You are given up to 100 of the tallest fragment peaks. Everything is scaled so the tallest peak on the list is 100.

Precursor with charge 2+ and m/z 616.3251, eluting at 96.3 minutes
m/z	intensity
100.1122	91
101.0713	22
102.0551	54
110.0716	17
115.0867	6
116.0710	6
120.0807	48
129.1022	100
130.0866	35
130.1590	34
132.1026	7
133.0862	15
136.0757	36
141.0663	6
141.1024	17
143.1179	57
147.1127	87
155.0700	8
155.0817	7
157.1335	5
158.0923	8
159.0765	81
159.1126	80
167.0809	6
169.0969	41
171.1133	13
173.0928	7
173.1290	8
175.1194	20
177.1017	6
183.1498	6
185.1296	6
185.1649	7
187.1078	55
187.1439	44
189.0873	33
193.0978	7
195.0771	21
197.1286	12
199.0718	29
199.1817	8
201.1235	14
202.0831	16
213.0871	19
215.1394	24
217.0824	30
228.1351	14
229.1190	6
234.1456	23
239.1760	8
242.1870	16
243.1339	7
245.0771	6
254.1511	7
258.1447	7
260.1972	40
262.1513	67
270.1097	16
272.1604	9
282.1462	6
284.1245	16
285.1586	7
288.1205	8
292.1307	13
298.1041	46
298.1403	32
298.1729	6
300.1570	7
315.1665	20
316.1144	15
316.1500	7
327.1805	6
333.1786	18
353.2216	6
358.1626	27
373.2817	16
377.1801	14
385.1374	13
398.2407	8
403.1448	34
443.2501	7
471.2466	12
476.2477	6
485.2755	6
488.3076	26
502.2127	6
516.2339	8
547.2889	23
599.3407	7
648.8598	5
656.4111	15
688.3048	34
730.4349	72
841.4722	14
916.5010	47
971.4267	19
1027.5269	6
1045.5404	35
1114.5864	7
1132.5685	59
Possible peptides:
#1 VSEE(cam)IEDIIK 90%
Mods: carbamidomethylation on E4
Chemical formula: C53H90N12O21
Theoretical neutral mass: 1230.6343 Da
Protein: Gamma-glutamylcyclotransferase (GGCT, O75223)
Protein positions: 172-181
Measured neutral mass: 1230.636 Da
Residues the ladder does not order: I5-E6
What each peak is:
- E immonium, 102.0551
- y1-H2O, 129.1022
- y1-NH3, 130.0866
- y1, 147.1127
- a2, 159.1126
- b2-H2O, 169.0969
- b2, 187.1078
- y2-H2O, 242.1870
- y2, 260.1972
- b3-H2O, 298.1403
- b3, 316.1500
- int(IED), 358.1626
- y3, 373.2817
- int(SEE(cam)-H2O), 385.1374
- int(SEE(cam)), 403.1448
- int(IEDI), 471.2466
- y4, 488.3076
- b4, 502.2127
- y5-H2O, 599.3407
- y6, 730.4349
- y7, 916.5010
- y8-H2O, 1027.5269
- y8, 1045.5404
- y9, 1132.5685

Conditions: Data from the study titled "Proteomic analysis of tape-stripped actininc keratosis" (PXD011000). The sample comes from Homo sapiens. Sample details: material: skin stratum corneum (tape strip); clinical group: actinic keratosis lesion. The proteins were cleaved with trypsin. Tandem mass spectra were obtained on Q Exactive by means of HCD fragmentation.